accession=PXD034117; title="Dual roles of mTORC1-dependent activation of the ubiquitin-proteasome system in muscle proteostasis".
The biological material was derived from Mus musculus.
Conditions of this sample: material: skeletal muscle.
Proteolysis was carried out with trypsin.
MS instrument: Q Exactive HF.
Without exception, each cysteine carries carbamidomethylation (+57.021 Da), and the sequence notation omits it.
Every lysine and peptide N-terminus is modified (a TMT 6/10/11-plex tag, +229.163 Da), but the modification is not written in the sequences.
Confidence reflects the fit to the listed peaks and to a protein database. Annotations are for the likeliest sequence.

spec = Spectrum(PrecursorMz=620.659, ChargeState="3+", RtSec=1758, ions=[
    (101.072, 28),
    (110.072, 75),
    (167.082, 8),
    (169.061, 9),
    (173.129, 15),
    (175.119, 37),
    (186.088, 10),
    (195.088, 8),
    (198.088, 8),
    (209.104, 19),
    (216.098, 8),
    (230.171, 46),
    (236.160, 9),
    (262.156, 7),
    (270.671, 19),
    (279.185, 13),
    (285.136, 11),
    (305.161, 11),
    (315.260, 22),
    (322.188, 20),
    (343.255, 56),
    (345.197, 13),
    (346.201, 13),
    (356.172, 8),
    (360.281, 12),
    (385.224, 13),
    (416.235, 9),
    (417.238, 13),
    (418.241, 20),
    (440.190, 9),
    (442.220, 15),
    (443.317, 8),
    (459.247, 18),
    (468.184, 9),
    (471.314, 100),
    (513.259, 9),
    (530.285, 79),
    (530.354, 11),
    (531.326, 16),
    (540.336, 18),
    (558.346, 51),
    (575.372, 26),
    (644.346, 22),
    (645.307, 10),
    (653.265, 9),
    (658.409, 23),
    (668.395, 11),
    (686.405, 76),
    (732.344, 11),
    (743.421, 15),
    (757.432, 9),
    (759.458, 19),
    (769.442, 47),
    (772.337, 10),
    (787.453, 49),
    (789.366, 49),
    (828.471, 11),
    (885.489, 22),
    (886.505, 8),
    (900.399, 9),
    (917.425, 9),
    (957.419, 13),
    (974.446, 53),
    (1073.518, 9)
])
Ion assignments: 175.12 y1 +R, 322.19 y2 +F, 459.25 y3 +H, 530.29 y4 +A, 645.31 y5 +D, 732.34 y6 +S, 789.37 y7 +G, 917.43 y8 +Q, 974.45 y9 +G, 1073.52 y10 +V, 343.26 b1 +I, 471.31 b2 +Q, 558.35 b3 +S, 686.41 b4 +Q, 787.45 b5 +T, 305.16 y2-NH3, 442.22 y3-NH3, 513.26 y4-NH3, 772.34 y7-NH3, 900.40 y8-NH3, 957.42 y9-NH3, 540.34 b3-H2O, 668.40 b4-H2O, 769.44 b5-H2O, 315.26 a1, 443.32 a2, 530.35 a3, 658.41 a4, 759.46 a5, 186.09 GQ internal, 198.09 QS-H2O internal, 209.10 AH internal, 216.10 QS internal, 285.14 HF internal, 356.17 AHF internal, 101.07 imm. Q, 110.07 imm. H, 230.17 intact tag
Proposed sequence: IQSQTVGQGSDAHFR
ID confidence: very high, 99%
Molecular formula: C76[13C]4H127N24[15N]O26; Protein's organism: Mus musculus